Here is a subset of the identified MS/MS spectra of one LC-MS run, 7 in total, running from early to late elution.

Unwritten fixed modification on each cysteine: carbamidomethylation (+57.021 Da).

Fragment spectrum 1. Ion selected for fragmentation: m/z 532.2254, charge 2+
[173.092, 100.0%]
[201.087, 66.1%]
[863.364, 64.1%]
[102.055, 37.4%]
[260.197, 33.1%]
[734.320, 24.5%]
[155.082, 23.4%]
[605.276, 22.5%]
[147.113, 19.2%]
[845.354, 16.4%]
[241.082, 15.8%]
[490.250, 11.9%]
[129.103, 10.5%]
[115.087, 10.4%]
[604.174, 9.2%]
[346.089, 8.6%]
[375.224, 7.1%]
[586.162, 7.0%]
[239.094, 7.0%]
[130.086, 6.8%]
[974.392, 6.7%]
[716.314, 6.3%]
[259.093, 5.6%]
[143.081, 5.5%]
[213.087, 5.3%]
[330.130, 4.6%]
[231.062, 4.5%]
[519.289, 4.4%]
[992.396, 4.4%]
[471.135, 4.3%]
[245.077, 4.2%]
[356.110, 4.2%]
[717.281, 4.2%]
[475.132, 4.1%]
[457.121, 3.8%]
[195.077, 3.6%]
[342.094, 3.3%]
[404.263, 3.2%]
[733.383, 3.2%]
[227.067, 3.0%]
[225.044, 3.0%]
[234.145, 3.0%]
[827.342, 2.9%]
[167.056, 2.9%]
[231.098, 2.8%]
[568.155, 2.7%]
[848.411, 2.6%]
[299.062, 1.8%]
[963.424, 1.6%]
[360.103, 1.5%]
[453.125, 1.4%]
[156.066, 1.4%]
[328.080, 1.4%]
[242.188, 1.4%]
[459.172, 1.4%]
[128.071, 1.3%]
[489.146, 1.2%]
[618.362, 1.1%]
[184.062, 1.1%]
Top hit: AEEEDDDIK (prob. 90%) or AEEEDDDLK (prob. 5%)
Error: +0.9 ppm
Matched intensity: 79%
Backbone bonds with an ion: 7 of 8
Neutral mass: 1062.436 Da
Order not fixed by the main ion series: A1-E2
Fragment annotation for the leading candidate:
[173.092, 100.0%] = a2
[201.087, 66.1%] = b2
[863.364, 64.1%] = y7
[102.055, 37.4%] = imm(E)
[260.197, 33.1%] = y2
[734.320, 24.5%] = y6
[155.082, 23.4%] = unknown
[605.276, 22.5%] = y5
[147.113, 19.2%] = y1
[845.354, 16.4%] = y7-H2O
[241.082, 15.8%] = EE-H2O internal
[490.250, 11.9%] = y4
[129.103, 10.5%] = y1-H2O
[115.087, 10.4%] = unknown
[604.174, 9.2%] = unknown
[346.089, 8.6%] = DDD internal
[375.224, 7.1%] = y3
[586.162, 7.0%] = unknown
[239.094, 7.0%] = unknown
[130.086, 6.8%] = y1-NH3
[974.392, 6.7%] = y8-H2O
[716.314, 6.3%] = y6-H2O
[259.093, 5.6%] = EE internal
[143.081, 5.5%] = unknown
[213.087, 5.3%] = unknown
[330.130, 4.6%] = b3
[231.062, 4.5%] = DD internal
[519.289, 4.4%] = unknown
[992.396, 4.4%] = unknown
[471.135, 4.3%] = unknown
[245.077, 4.2%] = ED internal
[356.110, 4.2%] = unknown
[717.281, 4.2%] = unknown
[475.132, 4.1%] = EDDD internal
[457.121, 3.8%] = unknown
[195.077, 3.6%] = unknown
[342.094, 3.3%] = EDD-H2O internal
[404.263, 3.2%] = unknown
[733.383, 3.2%] = unknown
[227.067, 3.0%] = ED-H2O internal
[225.044, 3.0%] = unknown
[234.145, 3.0%] = unknown
[827.342, 2.9%] = unknown
[167.056, 2.9%] = unknown
[231.098, 2.8%] = EE-CO internal
[568.155, 2.7%] = unknown
[848.411, 2.6%] = unknown
[299.062, 1.8%] = unknown
[963.424, 1.6%] = unknown
[360.103, 1.5%] = EDD internal
[453.125, 1.4%] = unknown
[156.066, 1.4%] = unknown
[328.080, 1.4%] = unknown
[242.188, 1.4%] = y2-H2O
[459.172, 1.4%] = b4
[128.071, 1.3%] = unknown
[489.146, 1.2%] = EEDD internal
[618.362, 1.1%] = unknown
[184.062, 1.1%] = unknown

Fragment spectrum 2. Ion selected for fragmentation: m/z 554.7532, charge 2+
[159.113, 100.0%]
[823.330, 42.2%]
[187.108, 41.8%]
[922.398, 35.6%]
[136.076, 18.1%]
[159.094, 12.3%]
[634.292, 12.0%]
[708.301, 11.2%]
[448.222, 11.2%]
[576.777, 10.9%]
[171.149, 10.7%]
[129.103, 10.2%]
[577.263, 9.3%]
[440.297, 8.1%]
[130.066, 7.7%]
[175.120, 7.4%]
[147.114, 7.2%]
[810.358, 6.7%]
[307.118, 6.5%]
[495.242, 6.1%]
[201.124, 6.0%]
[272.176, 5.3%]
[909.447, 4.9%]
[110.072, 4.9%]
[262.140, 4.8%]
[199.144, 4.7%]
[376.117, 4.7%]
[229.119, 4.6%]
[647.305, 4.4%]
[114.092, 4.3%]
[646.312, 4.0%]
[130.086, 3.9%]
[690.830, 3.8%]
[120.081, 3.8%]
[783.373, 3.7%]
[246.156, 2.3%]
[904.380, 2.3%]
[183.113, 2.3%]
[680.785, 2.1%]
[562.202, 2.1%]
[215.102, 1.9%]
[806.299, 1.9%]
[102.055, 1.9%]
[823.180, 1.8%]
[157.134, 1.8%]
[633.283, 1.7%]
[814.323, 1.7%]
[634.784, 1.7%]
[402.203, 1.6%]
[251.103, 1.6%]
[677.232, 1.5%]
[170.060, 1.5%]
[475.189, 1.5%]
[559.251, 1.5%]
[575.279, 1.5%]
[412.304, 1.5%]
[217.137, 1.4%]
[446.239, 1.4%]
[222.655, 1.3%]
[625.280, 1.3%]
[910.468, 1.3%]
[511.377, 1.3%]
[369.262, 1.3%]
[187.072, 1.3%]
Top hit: SVVN(+0.98)MEWDK (prob. 99%)
Error: +1.1 ppm
Matched intensity: 65%
Backbone bonds with an ion: 7 of 8
Protein match: Bifunctional glutamate/proline--tRNA ligase (EPRS1, P07814)
Neutral mass: 1107.492 Da
Order not fixed by the main ion series: S1-V2
Fragment annotation:
[159.113, 100.0%] = a2
[823.330, 42.2%] = y6
[187.108, 41.8%] = b2
[922.398, 35.6%] = y7
[136.076, 18.1%] = unknown
[159.094, 12.3%] = imm(W)
[634.292, 12.0%] = unknown
[708.301, 11.2%] = y5
[448.222, 11.2%] = y3
[576.777, 10.9%] = unknown
[171.149, 10.7%] = VV-CO internal
[129.103, 10.2%] = y1-H2O
[577.263, 9.3%] = y4
[440.297, 8.1%] = unknown
[130.066, 7.7%] = unknown
[175.120, 7.4%] = unknown
[147.114, 7.2%] = y1
[810.358, 6.7%] = unknown
[307.118, 6.5%] = unknown
[495.242, 6.1%] = unknown
[201.124, 6.0%] = unknown
[272.176, 5.3%] = unknown
[909.447, 4.9%] = unknown
[110.072, 4.9%] = unknown
[262.140, 4.8%] = y2
[199.144, 4.7%] = VV internal
[376.117, 4.7%] = N(+0.98)ME internal
[229.119, 4.6%] = unknown
[647.305, 4.4%] = unknown
[114.092, 4.3%] = unknown
[646.312, 4.0%] = unknown
[130.086, 3.9%] = y1-NH3
[690.830, 3.8%] = unknown
[120.081, 3.8%] = unknown
[783.373, 3.7%] = unknown
[246.156, 2.3%] = unknown
[904.380, 2.3%] = y7-H2O
[183.113, 2.3%] = unknown
[680.785, 2.1%] = unknown
[562.202, 2.1%] = unknown
[215.102, 1.9%] = VN(+0.98) internal
[806.299, 1.9%] = y6-NH3
[102.055, 1.9%] = imm(E)
[823.180, 1.8%] = unknown
[157.134, 1.8%] = unknown
[633.283, 1.7%] = unknown
[814.323, 1.7%] = unknown
[634.784, 1.7%] = unknown
[402.203, 1.6%] = unknown
[251.103, 1.6%] = unknown
[677.232, 1.5%] = unknown
[170.060, 1.5%] = unknown
[475.189, 1.5%] = VN(+0.98)ME internal
[559.251, 1.5%] = y4-H2O
[575.279, 1.5%] = unknown
[412.304, 1.5%] = unknown
[217.137, 1.4%] = unknown
[446.239, 1.4%] = unknown
[222.655, 1.3%] = unknown
[625.280, 1.3%] = unknown
[910.468, 1.3%] = unknown
[511.377, 1.3%] = unknown
[369.262, 1.3%] = unknown
[187.072, 1.3%] = unknown

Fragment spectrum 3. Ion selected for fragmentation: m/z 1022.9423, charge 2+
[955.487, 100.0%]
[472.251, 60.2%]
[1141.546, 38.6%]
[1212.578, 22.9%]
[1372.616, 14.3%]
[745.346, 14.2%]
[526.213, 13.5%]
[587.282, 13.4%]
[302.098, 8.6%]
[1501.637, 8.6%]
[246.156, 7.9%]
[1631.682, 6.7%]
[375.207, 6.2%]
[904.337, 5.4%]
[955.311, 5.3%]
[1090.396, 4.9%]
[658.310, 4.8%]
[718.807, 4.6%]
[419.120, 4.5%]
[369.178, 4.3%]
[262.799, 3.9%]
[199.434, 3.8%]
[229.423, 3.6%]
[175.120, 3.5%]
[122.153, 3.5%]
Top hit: EN(+0.98)GLEECAGEPLSADPEAR (prob. 99%)
Error: +0.4 ppm
Matched intensity: 89%
Backbone bonds with an ion: 12 of 18
Protein match: Zinc finger protein 592 (ZNF592, Q92610)
Neutral mass: 2043.870 Da
Order not fixed by the main ion series: E1-G3, L4-E5, G9-E10, P11-L12, P16-E17
Fragment annotation:
[955.487, 100.0%] = y9
[472.251, 60.2%] = y4
[1141.546, 38.6%] = y11
[1212.578, 22.9%] = y12
[1372.616, 14.3%] = y13
[745.346, 14.2%] = y7
[526.213, 13.5%] = b5-H2O
[587.282, 13.4%] = y5
[302.098, 8.6%] = b3
[1501.637, 8.6%] = y14
[246.156, 7.9%] = y2
[1631.682, 6.7%] = unknown
[375.207, 6.2%] = unknown
[904.337, 5.4%] = b8
[955.311, 5.3%] = unknown
[1090.396, 4.9%] = b10
[658.310, 4.8%] = y6
[718.807, 4.6%] = unknown
[419.120, 4.5%] = EEC internal
[369.178, 4.3%] = unknown
[262.799, 3.9%] = unknown
[199.434, 3.8%] = unknown
[229.423, 3.6%] = unknown
[175.120, 3.5%] = y1
[122.153, 3.5%] = unknown

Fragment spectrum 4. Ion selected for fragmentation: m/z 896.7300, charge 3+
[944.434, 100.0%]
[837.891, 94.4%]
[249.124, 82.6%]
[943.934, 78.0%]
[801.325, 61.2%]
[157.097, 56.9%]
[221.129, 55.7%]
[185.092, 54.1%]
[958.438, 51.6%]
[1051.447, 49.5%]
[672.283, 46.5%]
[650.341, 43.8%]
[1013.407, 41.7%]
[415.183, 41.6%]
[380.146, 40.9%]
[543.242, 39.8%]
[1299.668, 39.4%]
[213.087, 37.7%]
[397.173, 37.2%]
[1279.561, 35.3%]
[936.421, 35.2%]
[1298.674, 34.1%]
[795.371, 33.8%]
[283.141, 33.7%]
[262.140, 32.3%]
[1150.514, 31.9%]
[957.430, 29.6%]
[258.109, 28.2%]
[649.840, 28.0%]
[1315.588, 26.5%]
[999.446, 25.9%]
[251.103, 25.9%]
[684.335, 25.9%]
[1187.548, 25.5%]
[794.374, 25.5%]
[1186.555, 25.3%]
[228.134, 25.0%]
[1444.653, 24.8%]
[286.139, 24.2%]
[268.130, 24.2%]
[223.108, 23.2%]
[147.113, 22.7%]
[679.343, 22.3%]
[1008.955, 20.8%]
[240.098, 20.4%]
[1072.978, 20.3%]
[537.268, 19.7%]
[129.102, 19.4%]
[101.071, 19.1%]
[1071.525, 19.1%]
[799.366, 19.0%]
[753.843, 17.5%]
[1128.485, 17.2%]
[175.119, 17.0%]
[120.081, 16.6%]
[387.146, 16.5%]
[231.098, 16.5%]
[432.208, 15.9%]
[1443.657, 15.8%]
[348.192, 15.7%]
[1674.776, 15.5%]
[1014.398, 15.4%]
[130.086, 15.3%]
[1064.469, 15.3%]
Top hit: SPTEQEEPDPANLEVDHDFFQDK picked at isotope +1 (prob. 90%)
Matched intensity: 63%
Backbone bonds with an ion: 17 of 22
Protein match: FAD-dependent oxidoreductase domain-containing protein 1 (FOXRED1, Q96CU9)
Neutral mass: 2687.168 Da (M+1 peak)
Order not fixed by the main ion series: S1-P2, P8-D9, P10-A11, N12-L13, F20-Q21
Fragment annotation:
[944.434, 100.0%] = y16²⁺ 13C
[837.891, 94.4%] = y14²⁺
[249.124, 82.6%] = unknown
[943.934, 78.0%] = y16²⁺
[801.325, 61.2%] = b7
[157.097, 56.9%] = a2
[221.129, 55.7%] = unknown
[185.092, 54.1%] = b2
[958.438, 51.6%] = unknown
[1051.447, 49.5%] = y8
[672.283, 46.5%] = b6
[650.341, 43.8%] = unknown
[1013.407, 41.7%] = b9
[415.183, 41.6%] = b4
[380.146, 40.9%] = unknown
[543.242, 39.8%] = b5
[1299.668, 39.4%] = unknown
[213.087, 37.7%] = PD internal
[397.173, 37.2%] = b4-H2O
[1279.561, 35.3%] = y10
[936.421, 35.2%] = y7
[1298.674, 34.1%] = unknown
[795.371, 33.8%] = unknown
[283.141, 33.7%] = PAN internal
[262.140, 32.3%] = y2
[1150.514, 31.9%] = y9
[957.430, 29.6%] = unknown
[258.109, 28.2%] = EQ internal
[649.840, 28.0%] = unknown
[1315.588, 26.5%] = unknown
[999.446, 25.9%] = y17-H2O²⁺
[251.103, 25.9%] = unknown
[684.335, 25.9%] = y5
[1187.548, 25.5%] = unknown
[794.374, 25.5%] = unknown
[1186.555, 25.3%] = unknown
[228.134, 25.0%] = NL internal
[1444.653, 24.8%] = unknown
[286.139, 24.2%] = b3
[268.130, 24.2%] = b3-H2O
[223.108, 23.2%] = unknown
[147.113, 22.7%] = y1
[679.343, 22.3%] = unknown
[1008.955, 20.8%] = unknown
[240.098, 20.4%] = EQ-H2O internal
[1072.978, 20.3%] = y18²⁺
[537.268, 19.7%] = y4
[129.102, 19.4%] = y1-H2O
[101.071, 19.1%] = imm(Q)
[1071.525, 19.1%] = unknown
[799.366, 19.0%] = y6
[753.843, 17.5%] = y12²⁺
[1128.485, 17.2%] = y19-NH3²⁺
[175.119, 17.0%] = unknown
[120.081, 16.6%] = imm(F)
[387.146, 16.5%] = unknown
[231.098, 16.5%] = TE internal
[432.208, 15.9%] = unknown
[1443.657, 15.8%] = unknown
[348.192, 15.7%] = unknown
[1674.776, 15.5%] = y14
[1014.398, 15.4%] = unknown
[130.086, 15.3%] = y1-NH3
[1064.469, 15.3%] = y18-NH3²⁺

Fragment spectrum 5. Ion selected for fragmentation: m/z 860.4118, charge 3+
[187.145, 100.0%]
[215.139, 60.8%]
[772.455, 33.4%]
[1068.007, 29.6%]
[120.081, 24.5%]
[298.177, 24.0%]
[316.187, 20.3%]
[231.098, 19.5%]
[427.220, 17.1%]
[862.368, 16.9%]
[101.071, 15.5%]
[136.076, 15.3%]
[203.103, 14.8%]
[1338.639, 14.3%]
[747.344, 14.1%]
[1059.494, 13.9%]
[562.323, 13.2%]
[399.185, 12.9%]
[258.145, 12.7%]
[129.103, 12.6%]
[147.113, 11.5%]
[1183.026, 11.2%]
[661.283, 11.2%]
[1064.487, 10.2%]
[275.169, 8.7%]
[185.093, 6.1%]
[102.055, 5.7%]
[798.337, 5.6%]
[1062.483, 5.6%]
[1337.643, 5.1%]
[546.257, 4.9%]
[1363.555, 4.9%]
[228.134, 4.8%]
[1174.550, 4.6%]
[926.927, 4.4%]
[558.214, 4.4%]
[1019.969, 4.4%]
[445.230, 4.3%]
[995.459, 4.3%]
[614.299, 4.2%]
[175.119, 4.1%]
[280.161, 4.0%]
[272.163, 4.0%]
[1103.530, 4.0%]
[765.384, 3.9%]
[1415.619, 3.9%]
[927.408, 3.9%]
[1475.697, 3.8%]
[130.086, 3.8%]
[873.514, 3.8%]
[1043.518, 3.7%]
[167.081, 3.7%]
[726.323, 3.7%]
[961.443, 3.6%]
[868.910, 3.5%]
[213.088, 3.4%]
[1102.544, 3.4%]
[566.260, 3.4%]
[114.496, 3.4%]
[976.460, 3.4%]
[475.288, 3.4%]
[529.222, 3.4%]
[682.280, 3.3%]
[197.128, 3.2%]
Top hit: TLTEPSVDFN(+0.98)HSDDFTPISTVQK (prob. 99%)
Error: +2.4 ppm
Matched intensity: 75%
Backbone bonds with an ion: 11 of 22
Protein match: Rapamycin-insensitive companion of mTOR (RICTOR, Q6R327)
Neutral mass: 2578.214 Da
Order not fixed by the main ion series: T1-L2, P5-D8, F9-H11, S12-F15, P17-I18, T20-V21
Fragment annotation:
[187.145, 100.0%] = a2
[215.139, 60.8%] = b2
[772.455, 33.4%] = y7
[1068.007, 29.6%] = y19²⁺
[120.081, 24.5%] = imm(F)
[298.177, 24.0%] = b3-H2O
[316.187, 20.3%] = b3
[231.098, 19.5%] = TE internal
[427.220, 17.1%] = b4-H2O
[862.368, 16.9%] = unknown
[101.071, 15.5%] = imm(Q)
[136.076, 15.3%] = unknown
[203.103, 14.8%] = TE-CO internal
[1338.639, 14.3%] = unknown
[747.344, 14.1%] = unknown
[1059.494, 13.9%] = y19-NH3²⁺
[562.323, 13.2%] = y5
[399.185, 12.9%] = PSVD internal
[258.145, 12.7%] = y2-NH3
[129.103, 12.6%] = y1-H2O
[147.113, 11.5%] = y1
[1183.026, 11.2%] = y21²⁺
[661.283, 11.2%] = PSVDFN(+0.98) internal
[1064.487, 10.2%] = unknown
[275.169, 8.7%] = y2
[185.093, 6.1%] = PS internal
[102.055, 5.7%] = imm(E)
[798.337, 5.6%] = unknown
[1062.483, 5.6%] = unknown
[1337.643, 5.1%] = y12
[546.257, 4.9%] = PSVDF internal
[1363.555, 4.9%] = unknown
[228.134, 4.8%] = VQ internal
[1174.550, 4.6%] = y21-NH3²⁺
[926.927, 4.4%] = unknown
[558.214, 4.4%] = unknown
[1019.969, 4.4%] = unknown
[445.230, 4.3%] = b4
[995.459, 4.3%] = unknown
[614.299, 4.2%] = unknown
[175.119, 4.1%] = unknown
[280.161, 4.0%] = unknown
[272.163, 4.0%] = unknown
[1103.530, 4.0%] = unknown
[765.384, 3.9%] = unknown
[1415.619, 3.9%] = unknown
[927.408, 3.9%] = unknown
[1475.697, 3.8%] = unknown
[130.086, 3.8%] = y1-NH3
[873.514, 3.8%] = y8
[1043.518, 3.7%] = unknown
[167.081, 3.7%] = PS-H2O internal
[726.323, 3.7%] = unknown
[961.443, 3.6%] = unknown
[868.910, 3.5%] = y15²⁺
[213.088, 3.4%] = TE-H2O internal
[1102.544, 3.4%] = unknown
[566.260, 3.4%] = unknown
[114.496, 3.4%] = unknown
[976.460, 3.4%] = unknown
[475.288, 3.4%] = y4
[529.222, 3.4%] = unknown
[682.280, 3.3%] = unknown
[197.128, 3.2%] = b2-H2O

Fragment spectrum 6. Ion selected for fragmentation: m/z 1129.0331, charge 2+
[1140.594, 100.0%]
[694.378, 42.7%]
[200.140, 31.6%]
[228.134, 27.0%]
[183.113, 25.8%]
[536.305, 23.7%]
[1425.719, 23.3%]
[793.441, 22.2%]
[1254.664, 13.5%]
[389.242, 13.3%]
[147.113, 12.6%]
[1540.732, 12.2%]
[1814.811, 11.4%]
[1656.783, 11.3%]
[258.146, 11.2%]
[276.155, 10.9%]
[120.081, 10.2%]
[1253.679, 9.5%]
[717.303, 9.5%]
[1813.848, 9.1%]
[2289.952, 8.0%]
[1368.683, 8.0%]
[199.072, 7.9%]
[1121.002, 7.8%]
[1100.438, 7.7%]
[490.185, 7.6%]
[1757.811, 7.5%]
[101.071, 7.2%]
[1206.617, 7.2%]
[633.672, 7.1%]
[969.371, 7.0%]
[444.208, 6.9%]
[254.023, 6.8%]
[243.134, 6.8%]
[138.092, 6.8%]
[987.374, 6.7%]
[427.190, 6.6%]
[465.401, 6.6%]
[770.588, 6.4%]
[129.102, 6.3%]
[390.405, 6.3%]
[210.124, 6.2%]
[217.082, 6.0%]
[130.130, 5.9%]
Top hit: QVSEGTDN(+0.98)GDLPSYVSAFIEK (prob. 99%)
Error: +3.7 ppm
Matched intensity: 69%
Backbone bonds with an ion: 12 of 20
Protein match: RAD50-interacting protein 1 (RINT1, Q6NUQ1)
Neutral mass: 2256.052 Da
Order not fixed by the main ion series: Q1-V2, S3-E4, G5-D7, G9-D10, P12-Y14, S16-A17
Fragment annotation:
[1140.594, 100.0%] = y10
[694.378, 42.7%] = y6
[200.140, 31.6%] = a2
[228.134, 27.0%] = b2
[183.113, 25.8%] = unknown
[536.305, 23.7%] = y4
[1425.719, 23.3%] = y13
[793.441, 22.2%] = y7
[1254.664, 13.5%] = unknown
[389.242, 13.3%] = y3
[147.113, 12.6%] = y1
[1540.732, 12.2%] = unknown
[1814.811, 11.4%] = unknown
[1656.783, 11.3%] = unknown
[258.146, 11.2%] = y2-H2O
[276.155, 10.9%] = y2
[120.081, 10.2%] = imm(F)
[1253.679, 9.5%] = y11
[717.303, 9.5%] = b7
[1813.848, 9.1%] = y17
[2289.952, 8.0%] = unknown
[1368.683, 8.0%] = unknown
[199.072, 7.9%] = SE-H2O internal
[1121.002, 7.8%] = unknown
[1100.438, 7.7%] = b11-NH3
[490.185, 7.6%] = unknown
[1757.811, 7.5%] = unknown
[101.071, 7.2%] = a1
[1206.617, 7.2%] = unknown
[633.672, 7.1%] = unknown
[969.371, 7.0%] = unknown
[444.208, 6.9%] = b4
[254.023, 6.8%] = unknown
[243.134, 6.8%] = IE internal
[138.092, 6.8%] = unknown
[987.374, 6.7%] = unknown
[427.190, 6.6%] = unknown
[465.401, 6.6%] = unknown
[770.588, 6.4%] = unknown
[129.102, 6.3%] = y1-H2O
[390.405, 6.3%] = unknown
[210.124, 6.2%] = b2-H2O
[217.082, 6.0%] = SE internal
[130.130, 5.9%] = unknown

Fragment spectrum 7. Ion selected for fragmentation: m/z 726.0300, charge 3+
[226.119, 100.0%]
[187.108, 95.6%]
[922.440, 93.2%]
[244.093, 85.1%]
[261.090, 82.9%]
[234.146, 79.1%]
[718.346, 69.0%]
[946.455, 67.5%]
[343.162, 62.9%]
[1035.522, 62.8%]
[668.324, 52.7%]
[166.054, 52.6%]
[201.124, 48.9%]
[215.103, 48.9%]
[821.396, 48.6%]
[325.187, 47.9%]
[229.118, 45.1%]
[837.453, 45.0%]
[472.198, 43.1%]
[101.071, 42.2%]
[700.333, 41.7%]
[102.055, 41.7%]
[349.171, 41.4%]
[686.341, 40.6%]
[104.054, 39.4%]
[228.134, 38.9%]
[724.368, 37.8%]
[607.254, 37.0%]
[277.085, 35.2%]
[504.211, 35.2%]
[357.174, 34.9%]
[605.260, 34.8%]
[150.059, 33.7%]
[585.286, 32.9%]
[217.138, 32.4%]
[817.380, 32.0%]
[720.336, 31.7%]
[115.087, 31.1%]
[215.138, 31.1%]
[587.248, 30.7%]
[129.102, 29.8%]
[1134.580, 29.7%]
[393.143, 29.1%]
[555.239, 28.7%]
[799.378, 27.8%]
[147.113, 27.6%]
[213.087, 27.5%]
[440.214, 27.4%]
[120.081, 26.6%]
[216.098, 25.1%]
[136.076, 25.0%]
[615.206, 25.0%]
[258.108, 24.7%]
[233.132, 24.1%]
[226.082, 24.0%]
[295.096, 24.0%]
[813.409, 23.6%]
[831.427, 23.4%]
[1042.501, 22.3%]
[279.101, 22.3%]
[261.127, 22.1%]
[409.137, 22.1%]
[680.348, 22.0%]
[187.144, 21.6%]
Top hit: DVQETLMPQVLTTLEEDSK (prob. 99%)
Error: +3.0 ppm
Matched intensity: 44%
Backbone bonds with an ion: 14 of 18
Protein match: Dynein axonemal assembly factor 5 (DNAAF5, Q86Y56)
Neutral mass: 2175.068 Da
Order not fixed by the main ion series: D1-V2, T5-L6, P8-Q9
Fragment annotation:
[226.119, 100.0%] = unknown
[187.108, 95.6%] = a2
[922.440, 93.2%] = y8
[244.093, 85.1%] = unknown
[261.090, 82.9%] = unknown
[234.146, 79.1%] = y2
[718.346, 69.0%] = unknown
[946.455, 67.5%] = unknown
[343.162, 62.9%] = b3
[1035.522, 62.8%] = y9
[668.324, 52.7%] = b6-H2O
[166.054, 52.6%] = unknown
[201.124, 48.9%] = unknown
[215.103, 48.9%] = b2
[821.396, 48.6%] = y7
[325.187, 47.9%] = PQV internal
[229.118, 45.1%] = unknown
[837.453, 45.0%] = unknown
[472.198, 43.1%] = b4
[101.071, 42.2%] = imm(Q)
[700.333, 41.7%] = unknown
[102.055, 41.7%] = imm(E)
[349.171, 41.4%] = y3
[686.341, 40.6%] = b6
[104.054, 39.4%] = imm(M)
[228.134, 38.9%] = unknown
[724.368, 37.8%] = unknown
[607.254, 37.0%] = y5
[277.085, 35.2%] = unknown
[504.211, 35.2%] = unknown
[357.174, 34.9%] = unknown
[605.260, 34.8%] = unknown
[150.059, 33.7%] = unknown
[585.286, 32.9%] = unknown
[217.138, 32.4%] = unknown
[817.380, 32.0%] = b7
[720.336, 31.7%] = y6
[115.087, 31.1%] = unknown
[215.138, 31.1%] = unknown
[587.248, 30.7%] = unknown
[129.102, 29.8%] = y1-H2O
[1134.580, 29.7%] = y10
[393.143, 29.1%] = unknown
[555.239, 28.7%] = b5-H2O
[799.378, 27.8%] = b7-H2O
[147.113, 27.6%] = y1
[213.087, 27.5%] = unknown
[440.214, 27.4%] = unknown
[120.081, 26.6%] = unknown
[216.098, 25.1%] = unknown
[136.076, 25.0%] = unknown
[615.206, 25.0%] = unknown
[258.108, 24.7%] = unknown
[233.132, 24.1%] = unknown
[226.082, 24.0%] = unknown
[295.096, 24.0%] = unknown
[813.409, 23.6%] = unknown
[831.427, 23.4%] = unknown
[1042.501, 22.3%] = b9
[279.101, 22.3%] = unknown
[261.127, 22.1%] = unknown
[409.137, 22.1%] = unknown
[680.348, 22.0%] = y12²⁺
[187.144, 21.6%] = unknown

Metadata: The sample was obtained from Homo sapiens. The peptides result from digestion with trypsin. Method used for fragmentation: HCD.